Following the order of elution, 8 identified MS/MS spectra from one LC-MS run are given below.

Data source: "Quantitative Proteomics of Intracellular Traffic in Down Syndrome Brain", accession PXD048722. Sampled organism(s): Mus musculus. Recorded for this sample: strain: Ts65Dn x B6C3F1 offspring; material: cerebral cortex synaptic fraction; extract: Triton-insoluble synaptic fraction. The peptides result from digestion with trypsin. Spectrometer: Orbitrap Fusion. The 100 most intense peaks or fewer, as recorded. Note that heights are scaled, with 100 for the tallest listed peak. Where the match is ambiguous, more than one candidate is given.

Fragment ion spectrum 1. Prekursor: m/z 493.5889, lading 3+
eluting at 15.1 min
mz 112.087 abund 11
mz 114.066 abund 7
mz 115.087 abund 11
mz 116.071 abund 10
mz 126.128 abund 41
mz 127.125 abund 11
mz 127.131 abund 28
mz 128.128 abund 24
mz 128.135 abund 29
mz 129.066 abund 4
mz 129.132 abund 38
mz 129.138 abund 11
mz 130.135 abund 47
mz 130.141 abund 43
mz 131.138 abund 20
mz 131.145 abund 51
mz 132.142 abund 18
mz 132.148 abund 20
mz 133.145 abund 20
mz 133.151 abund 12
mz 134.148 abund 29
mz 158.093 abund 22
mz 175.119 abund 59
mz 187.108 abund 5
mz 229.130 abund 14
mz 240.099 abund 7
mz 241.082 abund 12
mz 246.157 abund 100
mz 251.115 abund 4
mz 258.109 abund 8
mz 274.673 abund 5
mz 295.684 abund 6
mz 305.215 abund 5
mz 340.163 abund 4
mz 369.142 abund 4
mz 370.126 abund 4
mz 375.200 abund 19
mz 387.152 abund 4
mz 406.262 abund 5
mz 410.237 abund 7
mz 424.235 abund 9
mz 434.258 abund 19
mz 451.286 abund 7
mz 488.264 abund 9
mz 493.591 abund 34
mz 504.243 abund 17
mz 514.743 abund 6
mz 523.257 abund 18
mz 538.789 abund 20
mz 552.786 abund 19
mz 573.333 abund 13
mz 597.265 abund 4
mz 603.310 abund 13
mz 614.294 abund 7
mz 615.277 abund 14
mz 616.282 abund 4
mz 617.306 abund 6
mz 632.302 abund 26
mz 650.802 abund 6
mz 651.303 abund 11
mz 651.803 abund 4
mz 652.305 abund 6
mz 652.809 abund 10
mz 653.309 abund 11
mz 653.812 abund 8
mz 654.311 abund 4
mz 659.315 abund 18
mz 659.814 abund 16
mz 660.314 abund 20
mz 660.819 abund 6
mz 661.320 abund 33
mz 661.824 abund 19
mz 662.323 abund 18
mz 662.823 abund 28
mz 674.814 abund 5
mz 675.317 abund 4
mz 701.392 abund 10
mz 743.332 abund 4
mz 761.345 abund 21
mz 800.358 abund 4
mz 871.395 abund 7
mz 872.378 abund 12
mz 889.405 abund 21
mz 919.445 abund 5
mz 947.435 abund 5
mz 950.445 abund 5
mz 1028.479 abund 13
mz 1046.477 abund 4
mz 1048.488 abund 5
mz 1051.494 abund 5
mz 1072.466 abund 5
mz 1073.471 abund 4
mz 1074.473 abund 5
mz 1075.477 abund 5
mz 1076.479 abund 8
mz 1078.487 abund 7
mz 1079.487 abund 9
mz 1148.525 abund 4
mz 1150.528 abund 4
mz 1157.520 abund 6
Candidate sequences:
1. [TMTpro]-ERQEQEEAR (0.99)
Error: +0.2 ppm
Protein: Src substrate cortactin (Cttn, Q60598)
Location: 380-388
Precursor neutral mass: 1477.745 Da
Peak assignments:
112.087: Imm-R-NH3
126.128: reporter
127.125: reporter
127.131: reporter
128.128: reporter
128.135: reporter
129.132: reporter
129.138: reporter
130.135: reporter
130.141: reporter
131.138: reporter
131.145: reporter
132.142: reporter
132.148: reporter
133.145: reporter
133.151: reporter
134.148: reporter
158.093: y1-NH3
175.119: y1
229.130: y2-NH3
240.099: internal-QE-H2O
246.157: y2
258.109: internal-QE
295.684: b2 2+
305.215: cleaved tag
369.142: internal-EQE-H2O
375.200: y3
387.152: internal-EQE
406.262: a1
424.235: b4 2+
434.258: b1
488.264: b5 2+
493.591: prec 3+
504.243: y4
514.743: y8-NH3 2+
523.257: y8 2+
552.786: b6 2+
573.333: b2-NH3
614.294: y5-H2O
615.277: y5-NH3
616.282: y5-NH3 iso1
617.306: b7 2+
632.302: y5
701.392: b3-NH3
743.332: y6-H2O
761.345: y6
871.395: y7-H2O
872.378: y7-NH3
889.405: y7
1028.479: y8-NH3

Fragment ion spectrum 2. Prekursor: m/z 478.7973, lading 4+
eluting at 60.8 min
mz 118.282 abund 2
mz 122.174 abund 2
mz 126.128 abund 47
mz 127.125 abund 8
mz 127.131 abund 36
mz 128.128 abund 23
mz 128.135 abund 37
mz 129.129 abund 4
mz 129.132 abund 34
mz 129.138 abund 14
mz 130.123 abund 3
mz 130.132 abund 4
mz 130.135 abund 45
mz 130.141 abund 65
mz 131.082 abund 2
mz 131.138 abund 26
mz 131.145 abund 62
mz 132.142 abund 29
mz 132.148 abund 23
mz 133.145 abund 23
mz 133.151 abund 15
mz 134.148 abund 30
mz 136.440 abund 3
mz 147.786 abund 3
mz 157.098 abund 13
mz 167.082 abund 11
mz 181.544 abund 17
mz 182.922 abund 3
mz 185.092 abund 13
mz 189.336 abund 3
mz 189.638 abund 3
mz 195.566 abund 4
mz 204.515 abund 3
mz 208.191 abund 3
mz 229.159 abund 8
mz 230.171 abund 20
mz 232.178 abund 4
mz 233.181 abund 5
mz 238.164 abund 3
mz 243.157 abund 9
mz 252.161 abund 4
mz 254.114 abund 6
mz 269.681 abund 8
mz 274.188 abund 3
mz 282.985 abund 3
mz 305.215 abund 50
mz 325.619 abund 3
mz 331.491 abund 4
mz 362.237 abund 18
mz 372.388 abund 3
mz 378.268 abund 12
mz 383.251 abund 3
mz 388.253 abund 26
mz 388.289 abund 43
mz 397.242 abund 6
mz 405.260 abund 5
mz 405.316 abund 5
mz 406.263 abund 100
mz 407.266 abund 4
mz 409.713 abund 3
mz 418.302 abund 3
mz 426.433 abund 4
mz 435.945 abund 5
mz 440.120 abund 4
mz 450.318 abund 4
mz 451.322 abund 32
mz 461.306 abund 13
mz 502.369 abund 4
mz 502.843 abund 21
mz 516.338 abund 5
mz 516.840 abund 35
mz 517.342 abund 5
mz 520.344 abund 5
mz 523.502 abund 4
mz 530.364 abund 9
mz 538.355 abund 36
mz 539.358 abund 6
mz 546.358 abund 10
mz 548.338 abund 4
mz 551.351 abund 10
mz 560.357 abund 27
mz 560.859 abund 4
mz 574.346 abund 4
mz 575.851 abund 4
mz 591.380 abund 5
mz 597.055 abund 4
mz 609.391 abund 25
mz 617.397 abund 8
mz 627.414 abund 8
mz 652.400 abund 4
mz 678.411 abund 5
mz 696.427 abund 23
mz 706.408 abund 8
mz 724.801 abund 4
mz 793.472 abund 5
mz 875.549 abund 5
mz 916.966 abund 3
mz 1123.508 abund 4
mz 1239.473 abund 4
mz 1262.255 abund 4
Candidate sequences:
1. [TMTpro]-TPPK[TMTpro]SPSASK[TMTpro] (0.99)
Error: -0.5 ppm
Protein: Microtubule-associated protein tau (Mapt, P10637)
Location: 523-532
Precursor neutral mass: 1911.160 Da
Peak assignments:
126.128: reporter
127.125: reporter
127.131: reporter
128.128: reporter
128.135: reporter
129.129: reporter
129.132: reporter
129.138: reporter
130.132: reporter
130.135: reporter
130.141: reporter
131.138: reporter
131.145: reporter
132.142: reporter
132.148: reporter
133.145: reporter
133.151: reporter
134.148: reporter
157.098: internal-SP-CO
167.082: internal-SP-H2O
185.092: internal-SP
269.681: y2 2+
305.215: cleaved tag
378.268: a1
397.242: y5 2+
406.263: b1
407.266: b1 iso1
451.322: y1
502.369: internal-PK[TMTpro]-CO
516.840: b4 2+
517.342: b4 2+ iso1
520.344: y2-H2O
530.364: internal-PK[TMTpro]
538.355: y2
539.358: y2 iso1
551.351: b5-H2O 2+
560.357: b5 2+
560.859: b5 2+ iso1
591.380: y3-H2O
609.391: y3
617.397: internal-PK[TMTpro]S
627.414: internal-PPK[TMTpro]
652.400: b7 2+
678.411: y4-H2O
696.427: y4
793.472: y5

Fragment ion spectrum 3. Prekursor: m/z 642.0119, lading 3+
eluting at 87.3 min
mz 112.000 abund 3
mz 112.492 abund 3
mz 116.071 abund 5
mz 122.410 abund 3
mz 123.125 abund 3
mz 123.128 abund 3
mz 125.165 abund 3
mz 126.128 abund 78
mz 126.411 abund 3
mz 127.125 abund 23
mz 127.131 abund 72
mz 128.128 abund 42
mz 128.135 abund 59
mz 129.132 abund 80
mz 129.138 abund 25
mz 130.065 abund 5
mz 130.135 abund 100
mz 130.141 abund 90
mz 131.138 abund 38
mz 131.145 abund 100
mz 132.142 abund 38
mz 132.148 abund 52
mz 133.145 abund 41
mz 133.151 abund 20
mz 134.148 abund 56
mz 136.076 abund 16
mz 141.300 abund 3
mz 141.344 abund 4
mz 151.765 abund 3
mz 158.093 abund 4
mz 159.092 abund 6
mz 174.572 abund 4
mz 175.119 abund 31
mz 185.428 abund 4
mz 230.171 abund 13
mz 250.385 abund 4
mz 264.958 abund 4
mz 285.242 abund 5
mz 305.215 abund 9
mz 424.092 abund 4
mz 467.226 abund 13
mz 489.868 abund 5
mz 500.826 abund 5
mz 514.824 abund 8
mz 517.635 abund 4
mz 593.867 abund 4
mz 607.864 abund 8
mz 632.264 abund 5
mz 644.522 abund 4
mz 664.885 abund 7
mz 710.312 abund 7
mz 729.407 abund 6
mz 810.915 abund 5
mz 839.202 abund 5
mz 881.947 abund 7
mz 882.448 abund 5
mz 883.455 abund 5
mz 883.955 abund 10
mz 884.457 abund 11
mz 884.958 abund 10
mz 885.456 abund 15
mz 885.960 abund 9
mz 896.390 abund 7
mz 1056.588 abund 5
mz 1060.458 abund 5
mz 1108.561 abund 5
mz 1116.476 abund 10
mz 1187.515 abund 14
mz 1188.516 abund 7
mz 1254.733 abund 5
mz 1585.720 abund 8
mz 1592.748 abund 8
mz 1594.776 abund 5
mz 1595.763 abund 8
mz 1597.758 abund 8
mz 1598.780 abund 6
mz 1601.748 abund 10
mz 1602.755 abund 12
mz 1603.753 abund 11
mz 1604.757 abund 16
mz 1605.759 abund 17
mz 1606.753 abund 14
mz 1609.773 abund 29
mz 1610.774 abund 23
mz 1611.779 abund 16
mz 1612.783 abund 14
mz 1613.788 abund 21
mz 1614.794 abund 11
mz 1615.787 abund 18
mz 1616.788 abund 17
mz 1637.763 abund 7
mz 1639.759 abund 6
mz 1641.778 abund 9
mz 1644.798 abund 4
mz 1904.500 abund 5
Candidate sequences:
1. [TMTpro]-K[TMTpro]AGYWNEYER (0.99)
Error: +0.1 ppm
Protein: Glutamate receptor 3 (Gria3, Q9Z2W9)
Location: 389-398
Precursor neutral mass: 1923.014 Da
Peak assignments:
126.128: reporter
127.125: reporter
127.131: reporter
128.128: reporter
128.135: reporter
129.132: reporter
129.138: reporter
130.135: reporter
130.141: reporter
131.138: reporter
131.145: reporter
132.142: reporter
132.148: reporter
133.145: reporter
133.151: reporter
134.148: reporter
136.076: Imm-Y
158.093: y1-NH3
159.092: Imm-W
175.119: y1
305.215: cleaved tag
467.226: y3
514.824: b4 2+
607.864: b5 2+
664.885: b6 2+
710.312: y5
729.407: b7 2+
896.390: y6
1116.476: y8
1187.515: y9
1188.516: y9 iso1

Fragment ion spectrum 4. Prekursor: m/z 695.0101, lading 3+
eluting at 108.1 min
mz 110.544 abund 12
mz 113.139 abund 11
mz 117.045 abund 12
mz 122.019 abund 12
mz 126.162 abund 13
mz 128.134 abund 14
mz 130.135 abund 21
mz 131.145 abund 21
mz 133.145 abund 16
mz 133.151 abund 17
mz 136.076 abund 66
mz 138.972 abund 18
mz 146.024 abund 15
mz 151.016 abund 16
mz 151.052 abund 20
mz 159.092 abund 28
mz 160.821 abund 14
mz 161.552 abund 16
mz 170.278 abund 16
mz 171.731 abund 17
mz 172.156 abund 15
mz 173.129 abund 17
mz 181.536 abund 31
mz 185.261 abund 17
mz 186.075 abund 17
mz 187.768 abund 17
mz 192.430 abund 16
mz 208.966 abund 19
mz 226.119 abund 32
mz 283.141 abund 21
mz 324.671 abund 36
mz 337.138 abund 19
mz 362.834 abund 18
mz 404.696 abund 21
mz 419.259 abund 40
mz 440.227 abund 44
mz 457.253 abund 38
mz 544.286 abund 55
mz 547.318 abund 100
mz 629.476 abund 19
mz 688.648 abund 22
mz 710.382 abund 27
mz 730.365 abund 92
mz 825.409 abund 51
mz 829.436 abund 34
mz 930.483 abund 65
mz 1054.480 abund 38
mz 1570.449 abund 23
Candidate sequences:
1. [TMTpro]-NQYDNDVTVWSPQGR (0.99)
Error: -0.3 ppm
Protein: Proteasome subunit alpha type-1 (Psma1, Q9R1P4)
Location: 4-18
Precursor neutral mass: 2082.008 Da
Peak assignments:
128.134: reporter
130.135: reporter
131.145: reporter
133.145: reporter
133.151: reporter
136.076: Imm-Y
159.092: Imm-W
226.119: internal-PQ
283.141: internal-PQG
419.259: b1
440.227: y4-NH3
457.253: y4
544.286: y5
547.318: b2
710.382: b3
730.365: y6
825.409: b4
829.436: y7
930.483: y8
1054.480: b6

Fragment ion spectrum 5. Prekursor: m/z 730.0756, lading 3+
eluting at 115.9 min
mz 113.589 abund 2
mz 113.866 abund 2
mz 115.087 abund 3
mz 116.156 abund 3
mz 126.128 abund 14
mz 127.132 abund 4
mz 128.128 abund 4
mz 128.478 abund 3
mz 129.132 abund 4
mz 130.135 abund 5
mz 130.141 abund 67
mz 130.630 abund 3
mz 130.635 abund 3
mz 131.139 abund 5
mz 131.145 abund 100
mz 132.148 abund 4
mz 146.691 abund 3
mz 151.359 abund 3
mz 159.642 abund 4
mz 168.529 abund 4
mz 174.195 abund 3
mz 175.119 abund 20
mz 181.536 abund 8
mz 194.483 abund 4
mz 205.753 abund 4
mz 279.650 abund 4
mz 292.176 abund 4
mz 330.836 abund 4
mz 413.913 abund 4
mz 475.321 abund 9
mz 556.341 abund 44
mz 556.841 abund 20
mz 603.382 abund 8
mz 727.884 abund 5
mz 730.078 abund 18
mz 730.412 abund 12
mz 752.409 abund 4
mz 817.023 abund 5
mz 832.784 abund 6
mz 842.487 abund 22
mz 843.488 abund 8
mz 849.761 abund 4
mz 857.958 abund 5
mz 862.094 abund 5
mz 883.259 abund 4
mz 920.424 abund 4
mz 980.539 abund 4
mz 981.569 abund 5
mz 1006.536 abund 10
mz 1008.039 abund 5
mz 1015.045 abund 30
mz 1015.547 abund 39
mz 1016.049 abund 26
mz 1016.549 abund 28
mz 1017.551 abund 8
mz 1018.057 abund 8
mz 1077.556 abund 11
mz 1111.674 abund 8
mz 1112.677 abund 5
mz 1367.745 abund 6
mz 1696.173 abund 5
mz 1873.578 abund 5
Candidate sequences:
1. [TMTpro]-GLQNSASDLRGQLQQLR (0.90)
Error: +0.2 ppm
Protein: SRC kinase signaling inhibitor 1 (Srcin1, Q9QWI6)
Location: 723-739
Precursor neutral mass: 2187.205 Da
Peak assignments:
126.128: reporter
127.132: reporter
128.128: reporter
129.132: reporter
130.135: reporter
130.141: reporter
131.139: reporter
131.145: reporter
132.148: reporter
175.119: y1
475.321: b2
556.341: y9 2+
556.841: y9 2+ iso1
603.382: b3
730.078: prec 3+
730.412: prec 3+ iso1
842.487: y7
843.488: y7 iso1
981.569: y8-NH3
1077.556: b8
1111.674: y9
1112.677: y9 iso1
1367.745: y12-NH3

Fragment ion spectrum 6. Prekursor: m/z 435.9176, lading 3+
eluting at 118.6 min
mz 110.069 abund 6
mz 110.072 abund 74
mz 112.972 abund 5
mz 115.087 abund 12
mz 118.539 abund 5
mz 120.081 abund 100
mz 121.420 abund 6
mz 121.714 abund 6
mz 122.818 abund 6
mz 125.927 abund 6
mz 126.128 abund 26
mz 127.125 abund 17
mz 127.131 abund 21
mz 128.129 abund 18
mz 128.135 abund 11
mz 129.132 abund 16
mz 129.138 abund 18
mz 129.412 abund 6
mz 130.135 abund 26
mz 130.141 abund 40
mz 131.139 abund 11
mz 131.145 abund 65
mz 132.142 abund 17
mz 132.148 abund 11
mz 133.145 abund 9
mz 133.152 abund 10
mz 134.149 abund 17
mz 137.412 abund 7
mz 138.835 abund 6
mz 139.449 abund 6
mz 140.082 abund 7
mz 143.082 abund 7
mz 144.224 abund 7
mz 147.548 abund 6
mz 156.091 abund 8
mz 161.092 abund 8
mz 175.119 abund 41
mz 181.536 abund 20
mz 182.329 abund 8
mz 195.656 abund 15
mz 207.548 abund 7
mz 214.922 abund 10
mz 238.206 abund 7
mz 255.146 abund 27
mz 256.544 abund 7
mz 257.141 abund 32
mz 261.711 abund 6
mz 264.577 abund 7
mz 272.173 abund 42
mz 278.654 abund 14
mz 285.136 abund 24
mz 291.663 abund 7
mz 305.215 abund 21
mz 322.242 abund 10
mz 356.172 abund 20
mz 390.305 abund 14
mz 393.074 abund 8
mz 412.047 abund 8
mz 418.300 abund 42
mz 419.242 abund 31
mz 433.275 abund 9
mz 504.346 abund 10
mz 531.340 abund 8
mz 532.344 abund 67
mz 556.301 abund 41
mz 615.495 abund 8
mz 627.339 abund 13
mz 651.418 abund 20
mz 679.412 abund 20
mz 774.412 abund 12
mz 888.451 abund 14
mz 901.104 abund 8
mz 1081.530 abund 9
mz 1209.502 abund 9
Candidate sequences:
1. [TMTpro]-INFAHFPR (0.99)
Error: -0.4 ppm
Protein: Leucine-rich repeat transmembrane neuronal protein 4 (Lrrtm4, Q80XG9)
Location: 220-227
Precursor neutral mass: 1304.731 Da
Peak assignments:
110.072: Imm-H
120.081: Imm-F
126.128: reporter
127.125: reporter
127.131: reporter
128.129: reporter
128.135: reporter
129.132: reporter
129.138: reporter
130.135: reporter
130.141: reporter
131.139: reporter
131.145: reporter
132.142: reporter
132.148: reporter
133.145: reporter
133.152: reporter
134.149: reporter
175.119: y1
255.146: y2-NH3
257.141: internal-HF-CO
272.173: y2
278.654: y4 2+
285.136: internal-HF
305.215: cleaved tag
356.172: internal-FAH
390.305: a1
418.300: b1
419.242: y3
504.346: a2
532.344: b2
556.301: y4
627.339: y5
651.418: a3
679.412: b3
774.412: y6
888.451: y7

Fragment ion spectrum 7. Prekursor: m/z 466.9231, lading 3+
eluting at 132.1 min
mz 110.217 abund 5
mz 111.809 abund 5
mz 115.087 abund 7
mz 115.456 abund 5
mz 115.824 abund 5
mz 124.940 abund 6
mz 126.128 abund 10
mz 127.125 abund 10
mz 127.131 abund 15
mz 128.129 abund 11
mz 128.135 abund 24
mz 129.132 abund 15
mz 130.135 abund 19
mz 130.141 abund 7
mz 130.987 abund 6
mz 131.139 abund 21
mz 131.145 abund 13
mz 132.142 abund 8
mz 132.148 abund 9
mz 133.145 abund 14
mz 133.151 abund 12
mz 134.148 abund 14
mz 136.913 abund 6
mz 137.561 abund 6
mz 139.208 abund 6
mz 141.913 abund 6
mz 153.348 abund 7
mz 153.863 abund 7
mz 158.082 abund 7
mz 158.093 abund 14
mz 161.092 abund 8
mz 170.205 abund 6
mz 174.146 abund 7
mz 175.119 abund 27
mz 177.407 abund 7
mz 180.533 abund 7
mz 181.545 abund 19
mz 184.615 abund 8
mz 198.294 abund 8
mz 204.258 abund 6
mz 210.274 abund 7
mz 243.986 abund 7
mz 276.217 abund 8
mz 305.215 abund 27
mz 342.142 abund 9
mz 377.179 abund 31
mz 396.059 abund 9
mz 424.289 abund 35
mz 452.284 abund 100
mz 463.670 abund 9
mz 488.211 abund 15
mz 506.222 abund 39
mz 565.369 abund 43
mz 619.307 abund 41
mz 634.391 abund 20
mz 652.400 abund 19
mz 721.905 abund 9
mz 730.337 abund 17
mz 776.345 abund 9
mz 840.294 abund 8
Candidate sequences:
1. [TMTpro]-FLSQIESDR (0.99)
Error: -0.0 ppm
Precursor neutral mass: 1397.747 Da
Peak assignments:
126.128: reporter
127.125: reporter
127.131: reporter
128.129: reporter
128.135: reporter
129.132: reporter
130.135: reporter
130.141: reporter
131.139: reporter
131.145: reporter
132.142: reporter
132.148: reporter
133.145: reporter
133.151: reporter
134.148: reporter
158.093: y1-NH3
175.119: y1
305.215: cleaved tag
377.179: y3
424.289: a1
452.284: b1
488.211: y4-H2O
506.222: y4
565.369: b2
619.307: y5
634.391: b3-H2O
652.400: b3
730.337: y6-NH3

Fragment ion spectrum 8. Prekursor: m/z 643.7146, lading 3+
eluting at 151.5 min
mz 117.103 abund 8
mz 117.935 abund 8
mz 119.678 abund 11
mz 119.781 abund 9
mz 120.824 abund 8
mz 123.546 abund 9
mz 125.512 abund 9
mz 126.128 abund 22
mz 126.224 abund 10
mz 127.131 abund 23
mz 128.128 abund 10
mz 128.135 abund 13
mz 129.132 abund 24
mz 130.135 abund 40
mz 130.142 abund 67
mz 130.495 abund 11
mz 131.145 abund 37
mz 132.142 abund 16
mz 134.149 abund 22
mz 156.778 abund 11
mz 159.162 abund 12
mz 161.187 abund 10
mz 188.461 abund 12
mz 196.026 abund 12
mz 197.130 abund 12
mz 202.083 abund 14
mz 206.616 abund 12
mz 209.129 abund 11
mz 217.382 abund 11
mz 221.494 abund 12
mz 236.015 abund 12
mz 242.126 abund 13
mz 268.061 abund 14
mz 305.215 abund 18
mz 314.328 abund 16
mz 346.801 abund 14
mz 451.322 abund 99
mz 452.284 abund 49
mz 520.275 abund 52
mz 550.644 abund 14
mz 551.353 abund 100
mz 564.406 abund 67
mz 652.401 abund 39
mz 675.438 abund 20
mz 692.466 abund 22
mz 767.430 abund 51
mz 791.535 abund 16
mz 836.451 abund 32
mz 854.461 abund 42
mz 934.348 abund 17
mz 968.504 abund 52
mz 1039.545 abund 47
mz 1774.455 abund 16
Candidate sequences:
1. [TMTpro]-FVTDSNAVVQLK[TMTpro] (0.99)
Error: -0.4 ppm
Protein: Cytoskeleton-associated protein 5 (Ckap5, A2AGT5)
Location: 56-67
Precursor neutral mass: 1928.122 Da
Peak assignments:
126.128: reporter
127.131: reporter
128.128: reporter
128.135: reporter
129.132: reporter
130.135: reporter
130.142: reporter
131.145: reporter
132.142: reporter
134.149: reporter
202.083: internal-SN
305.215: cleaved tag
451.322: y1
452.284: b1
551.353: b2
564.406: y2
652.401: b3
675.438: y3-NH3
692.466: y3
767.430: b4
791.535: y4
836.451: b5-H2O
854.461: b5
968.504: b6
1039.545: b7